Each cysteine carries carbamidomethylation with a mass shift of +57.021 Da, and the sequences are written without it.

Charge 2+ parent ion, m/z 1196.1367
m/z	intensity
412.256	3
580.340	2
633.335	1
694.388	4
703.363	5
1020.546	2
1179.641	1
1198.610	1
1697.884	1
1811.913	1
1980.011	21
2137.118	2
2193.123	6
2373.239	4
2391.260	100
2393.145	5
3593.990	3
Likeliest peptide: VVGGVPANPTQIQWQIALEENK 0.90
Modifications: none | Elemental formula: C107H171N29O33 | Theoretical neutral mass: 2390.2594 Da | Precursor mass error: -0.2 ppm | Share of listed intensity explained: 89% | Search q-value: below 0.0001 | Neutral mass: 2390.259 Da | Order taken from the database: G3-V5, P6-A7, P9-Q11, I12-I16, A17-K22
Marked peaks: {"703.36": "y(6)", "1697.88": "y(14)", "1811.91": "y(15)", "1980.01": "y(17)", "2193.12": "y(20)", "412.26": "b(5)", "580.34": "b(7)", "694.39": "b(8)", "1020.55": "b(11)", "2391.26": "parent"}

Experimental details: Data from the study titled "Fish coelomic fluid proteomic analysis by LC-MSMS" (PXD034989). The sample was digested using trypsin. Which instrument? timsTOF Pro.